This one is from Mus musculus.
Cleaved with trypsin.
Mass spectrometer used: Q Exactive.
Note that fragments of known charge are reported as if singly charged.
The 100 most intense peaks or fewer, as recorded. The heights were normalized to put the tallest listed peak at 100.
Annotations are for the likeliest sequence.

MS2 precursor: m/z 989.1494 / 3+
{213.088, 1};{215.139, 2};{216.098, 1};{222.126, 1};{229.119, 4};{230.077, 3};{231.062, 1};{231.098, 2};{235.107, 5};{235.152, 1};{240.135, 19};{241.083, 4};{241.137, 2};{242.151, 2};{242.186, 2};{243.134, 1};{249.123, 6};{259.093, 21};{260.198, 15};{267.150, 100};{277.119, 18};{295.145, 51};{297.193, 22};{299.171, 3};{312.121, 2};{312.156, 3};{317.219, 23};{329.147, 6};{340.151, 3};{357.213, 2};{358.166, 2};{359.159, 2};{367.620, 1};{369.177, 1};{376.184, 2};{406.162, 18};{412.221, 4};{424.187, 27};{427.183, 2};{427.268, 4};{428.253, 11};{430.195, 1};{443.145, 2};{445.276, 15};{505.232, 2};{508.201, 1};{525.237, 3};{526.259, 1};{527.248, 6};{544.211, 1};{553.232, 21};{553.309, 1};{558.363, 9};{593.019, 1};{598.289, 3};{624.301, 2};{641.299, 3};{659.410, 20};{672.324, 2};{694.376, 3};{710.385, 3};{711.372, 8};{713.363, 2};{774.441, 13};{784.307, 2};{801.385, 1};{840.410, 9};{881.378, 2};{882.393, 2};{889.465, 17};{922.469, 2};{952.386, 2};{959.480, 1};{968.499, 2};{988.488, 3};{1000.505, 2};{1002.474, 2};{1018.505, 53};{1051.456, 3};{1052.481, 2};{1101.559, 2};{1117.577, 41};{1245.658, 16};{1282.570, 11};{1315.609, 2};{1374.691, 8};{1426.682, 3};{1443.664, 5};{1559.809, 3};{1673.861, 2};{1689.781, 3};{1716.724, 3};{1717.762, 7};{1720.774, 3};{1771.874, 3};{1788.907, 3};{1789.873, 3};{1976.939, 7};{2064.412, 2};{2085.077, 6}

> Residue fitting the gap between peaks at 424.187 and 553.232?
The two peaks differ by 129.045; this matches glutamate (E), residue mass 129.043.

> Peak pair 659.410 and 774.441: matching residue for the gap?
The spacing of 115.031 matches aspartate (D), whose residue mass is 115.027.

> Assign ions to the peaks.
y2 260.198, y3 317.219, y4 445.276, y5 558.363, y6 659.410, y7 774.441, y8 889.465, y9 1018.505, y10 1117.577, y15 1673.861, y19 2085.077, b2 295.145, b3 424.187, b4 553.232, b7 881.378, b15 1720.774, y2-H2O 242.186, y4-H2O 427.268, y4-NH3 428.253, y9-H2O 1000.505, y16-NH3 1771.874, a2 267.150, a4 525.237, int. DP 213.088, int. TL 215.139, int. EV 229.119, int. ND 230.077, int. N[Deamidated]D 231.062, int. EE-CO 231.098, int. EE-H2O 241.083, int. LQ 242.151, int. LE 243.134, int. FE-CO 249.123, int. EE 259.093, int. FE 277.119, int. PAK 297.193, int. LQG 299.171, int. VND 329.147, int. EKV 357.213, int. KN[Deamidated]D 359.159, int. FEE 406.162, int. DPAK 412.221, int. AKN[Deamidated]D 430.195, int. FEEV 505.232, int. PAKN[Deamidated]D 527.248, int. PAKN[Deamidated]DA 598.289

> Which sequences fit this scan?
FFEEVNDPAKN[Deamidated]DALEKVEDDTLQGLK
Assignment confidence: 90%
Other candidates: none close

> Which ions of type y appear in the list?
y2, y3, y4, y5, y6, y7, y8, y9, y10, y15 and y19.

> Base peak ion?
Peak at m/z 267.150, assigned a2: the first 2 residues (FF), charge 1+, minus CO.